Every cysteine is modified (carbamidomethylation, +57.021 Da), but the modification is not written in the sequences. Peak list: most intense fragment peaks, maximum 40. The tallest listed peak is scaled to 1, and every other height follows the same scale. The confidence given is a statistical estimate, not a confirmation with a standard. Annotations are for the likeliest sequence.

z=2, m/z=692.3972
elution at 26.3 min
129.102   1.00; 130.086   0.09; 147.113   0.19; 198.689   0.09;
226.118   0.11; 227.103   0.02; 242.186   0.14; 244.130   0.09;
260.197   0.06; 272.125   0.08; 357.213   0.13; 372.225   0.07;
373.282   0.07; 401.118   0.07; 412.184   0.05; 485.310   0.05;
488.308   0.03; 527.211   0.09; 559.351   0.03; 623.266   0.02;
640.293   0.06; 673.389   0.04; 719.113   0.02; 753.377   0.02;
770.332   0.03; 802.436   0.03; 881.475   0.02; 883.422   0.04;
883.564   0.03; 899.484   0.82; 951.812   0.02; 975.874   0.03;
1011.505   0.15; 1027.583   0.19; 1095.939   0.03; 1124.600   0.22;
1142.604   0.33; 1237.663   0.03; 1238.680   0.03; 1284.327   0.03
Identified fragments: y(1)-18 at 129.102; y(1)-17 at 130.086; y(1) at 147.113; internal PE at 227.103; b(2) at 242.186; internal KD at 244.130; y(2) at 260.197; b(3) at 357.213; internal KDK at 372.225; y(3) at 373.282; internal PENA at 412.184; b(4) at 485.310; y(4) at 488.308; internal PENAD at 527.211; y(5) at 559.351; internal PENADL at 640.293; y(6) at 673.389; y(7) at 802.436; y(8)-18 at 881.475; y(8) at 899.484; b(9) at 1011.505; y(9) at 1027.583; b(10) at 1124.600; y(10) at 1142.604
Top candidate: IKDKPENADLLK [very high, 99%]
Molecular formula: C61H106N16O20
Mass error: +2.1 ppm
Intensity explained: 85%
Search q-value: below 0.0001
From protein: Uncharacterized protein (C4Q310)
Position in protein: 154-165
Protein's organism: Schistosoma mansoni
Measured neutral mass: 1382.780 Da

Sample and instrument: The sample analysed here came from Schistosoma mansoni. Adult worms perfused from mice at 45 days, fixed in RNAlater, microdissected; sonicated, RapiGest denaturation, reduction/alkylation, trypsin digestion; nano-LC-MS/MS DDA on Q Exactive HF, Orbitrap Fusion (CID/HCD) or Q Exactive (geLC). Experimental condition: material: esophageal fragment; time: adult, 45 days after mouse infection. The peptides come from proteins digested with trypsin.